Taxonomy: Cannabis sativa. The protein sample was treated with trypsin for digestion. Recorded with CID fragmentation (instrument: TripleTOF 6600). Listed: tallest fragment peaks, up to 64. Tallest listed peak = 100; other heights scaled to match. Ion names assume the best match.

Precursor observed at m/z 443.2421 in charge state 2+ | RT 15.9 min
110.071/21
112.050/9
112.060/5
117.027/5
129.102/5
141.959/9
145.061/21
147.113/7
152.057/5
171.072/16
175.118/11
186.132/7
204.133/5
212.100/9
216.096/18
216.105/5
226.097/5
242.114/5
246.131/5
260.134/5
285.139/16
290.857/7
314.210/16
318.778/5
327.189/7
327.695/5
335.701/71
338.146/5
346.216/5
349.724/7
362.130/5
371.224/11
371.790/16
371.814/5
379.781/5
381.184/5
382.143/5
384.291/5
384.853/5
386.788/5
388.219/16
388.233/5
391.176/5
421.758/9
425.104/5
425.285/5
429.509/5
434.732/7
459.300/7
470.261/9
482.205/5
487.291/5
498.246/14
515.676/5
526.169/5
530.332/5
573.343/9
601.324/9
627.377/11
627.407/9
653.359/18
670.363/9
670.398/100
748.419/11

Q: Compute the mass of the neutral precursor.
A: It comes to 884.470 Da, via (m/z − 1.00728) × 2.

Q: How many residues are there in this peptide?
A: The peptide has 8 residues.

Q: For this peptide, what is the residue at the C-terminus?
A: Lysine, symbol K.

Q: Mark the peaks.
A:
mz,ion
147.113,y1 +K
204.133,y2 +G
388.219,y4 +PS
487.291,y5 +V
601.324,y6 +N
748.419,y7 +F
285.139,b2 +HF
498.246,b4 +NV
129.102,y1-18
470.261,y5-17
382.143,b3-17
434.732,prec-17^2
110.071,immonium H

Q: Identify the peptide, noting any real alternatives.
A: HFNVPSGK (0.90)

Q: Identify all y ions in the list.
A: y1, y2, y4, y5, y6 and y7.

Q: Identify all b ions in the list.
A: b2 and b4.

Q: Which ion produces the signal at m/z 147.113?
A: The m/z 147.113 peak is y1, meaning the last residue (K), charge 1+.

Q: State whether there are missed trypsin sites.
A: The peptide contains none.